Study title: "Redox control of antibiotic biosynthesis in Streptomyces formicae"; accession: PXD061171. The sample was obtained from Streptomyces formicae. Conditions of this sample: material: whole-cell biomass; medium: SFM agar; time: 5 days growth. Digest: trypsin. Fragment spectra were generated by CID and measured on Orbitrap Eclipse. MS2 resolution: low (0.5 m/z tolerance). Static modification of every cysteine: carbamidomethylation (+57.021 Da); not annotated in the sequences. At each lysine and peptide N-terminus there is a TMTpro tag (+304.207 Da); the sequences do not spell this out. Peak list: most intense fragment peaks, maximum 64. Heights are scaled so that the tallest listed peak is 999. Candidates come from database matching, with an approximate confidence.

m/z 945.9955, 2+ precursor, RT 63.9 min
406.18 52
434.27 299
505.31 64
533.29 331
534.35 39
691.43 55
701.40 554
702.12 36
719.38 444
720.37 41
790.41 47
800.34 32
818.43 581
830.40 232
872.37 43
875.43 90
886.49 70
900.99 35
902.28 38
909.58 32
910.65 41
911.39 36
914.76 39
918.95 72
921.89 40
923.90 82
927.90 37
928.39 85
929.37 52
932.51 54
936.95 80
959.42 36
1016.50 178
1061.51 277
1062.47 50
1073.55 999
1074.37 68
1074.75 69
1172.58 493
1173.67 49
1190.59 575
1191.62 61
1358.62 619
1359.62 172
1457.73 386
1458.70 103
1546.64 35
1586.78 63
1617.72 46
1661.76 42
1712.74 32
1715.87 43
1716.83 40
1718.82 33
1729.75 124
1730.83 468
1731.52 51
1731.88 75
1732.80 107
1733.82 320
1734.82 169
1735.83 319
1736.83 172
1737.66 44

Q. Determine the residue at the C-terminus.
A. Arginine (R)

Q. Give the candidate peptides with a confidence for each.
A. EVWVGGEEPSTAAVR
Match probability: 99%
Other contenders: none found

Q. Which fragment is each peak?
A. 701.40 = y7 | 830.40 = y8 | 959.42 = y9 | 1016.50 = y10 | 1073.55 = y11 | 1172.58 = y12 | 1358.62 = y13 | 1457.73 = y14 | 434.27 = b1 | 533.29 = b2 | 719.38 = b3 | 818.43 = b4 | 875.43 = b5 | 932.51 = b6 | 1061.51 = b7 | 1190.59 = b8 | 1546.64 = b12 | 1617.72 = b13 | 1716.83 = b14 | 406.18 = a1 | 505.31 = a2 | 691.43 = a3 | 790.41 = a4 | 936.95 = prec-H2O^2 | 534.35 = b2 iso1 | 720.37 = b3 iso1 | 1062.47 = b7 iso1 | 1074.37 = y11 iso1 | 1173.67 = y12 iso1 | 1191.62 = b8 iso1 | 1359.62 = y13 iso1 | 1458.70 = y14 iso1

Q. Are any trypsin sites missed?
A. None.

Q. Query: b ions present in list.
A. b1, b2, b3, b4, b5, b6, b7, b8, b12, b13 and b14.

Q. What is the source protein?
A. Siderophore biosynthesis non-ribosomal peptide synthetase modules, Bacillibactin synthetase component F (KY5_0911, A0A291Q2I1), residues 735 to 749.